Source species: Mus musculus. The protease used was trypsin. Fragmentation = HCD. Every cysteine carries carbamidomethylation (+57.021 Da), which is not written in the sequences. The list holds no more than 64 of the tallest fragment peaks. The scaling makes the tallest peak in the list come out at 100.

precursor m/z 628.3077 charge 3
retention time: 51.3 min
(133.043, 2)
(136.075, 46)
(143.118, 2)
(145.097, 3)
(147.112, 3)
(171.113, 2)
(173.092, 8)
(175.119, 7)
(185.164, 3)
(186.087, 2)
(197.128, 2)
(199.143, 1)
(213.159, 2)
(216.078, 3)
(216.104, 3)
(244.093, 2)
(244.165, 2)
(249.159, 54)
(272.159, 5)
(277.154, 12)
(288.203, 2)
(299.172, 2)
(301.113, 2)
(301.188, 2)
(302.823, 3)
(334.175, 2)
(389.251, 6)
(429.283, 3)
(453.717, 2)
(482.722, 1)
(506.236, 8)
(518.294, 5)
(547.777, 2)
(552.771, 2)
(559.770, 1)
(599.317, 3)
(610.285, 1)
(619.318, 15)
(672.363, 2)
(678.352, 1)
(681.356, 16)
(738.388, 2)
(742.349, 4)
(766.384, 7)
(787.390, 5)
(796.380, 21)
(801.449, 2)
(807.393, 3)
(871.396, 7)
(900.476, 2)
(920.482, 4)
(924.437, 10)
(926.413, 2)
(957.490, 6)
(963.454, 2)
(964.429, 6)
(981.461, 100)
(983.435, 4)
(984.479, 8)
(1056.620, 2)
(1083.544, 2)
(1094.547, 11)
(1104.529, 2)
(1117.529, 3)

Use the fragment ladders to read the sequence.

With m/z 628.3077 and charge 3+, the precursor has a neutral mass of 1881.901 Da.

y series, C-terminal end first, starting from the mass of water plus a proton (19.018):
y1 147.112: +128.094 = K
y2 244.165: +97.053 = P
y3 301.188: +57.023 = G
y4 429.283: +128.095 = K
y6 672.363: +243.080 = a mass that would fit D + Q, or E + N
y7 787.390: +115.027 = D
y8 900.476: +113.086 = L/I
y9 957.490: +57.014 = G
y10 1117.529: +160.039 = C(+57.02)
From the final y ion to the full peptide (MH+): 765.38 = a gap, not read here

b ladder, read from the N-terminal end, beginning with a proton (1.007):
b? 506.236: +505.229 = a gap, not read here
b? 619.318: +113.082 = L/I
b? 766.384: +147.066 = F
b? 926.413: +160.029 = C(+57.02)
b? 983.435: +57.022 = G

Result: [gap 505.229]LFCGLD[gap 243.080]KGPK, incomplete where a mass is shown. L = Leu or Ile.

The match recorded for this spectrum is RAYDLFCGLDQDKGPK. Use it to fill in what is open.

- RAYD: calculated 505.228, observed 505.229
- QD: calculated 243.086, observed 243.080
Peptide mass: 1881.904 Da (calculated).

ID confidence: high
Peak identities: 133.043 immonium C(cam), 136.075 immonium Y, 147.112 y1, 244.165 y2, 301.188 y3, 429.283 y4, 506.236 b4, 619.318 b5, 672.363 y6, 738.388 a6, 766.384 b6, 787.390 y7, 900.476 y8, 926.413 b7, 957.490 y9, 983.435 b8, 1117.529 y10
Apparently also in the isolation window: TAVLETM[Oxidation]TAFR/2 at m/z 628.32, with 173.092 b2, 175.119 y1, 272.159 b3, 742.349 y6, 871.396 y7, 984.479 y8, 1083.544 y9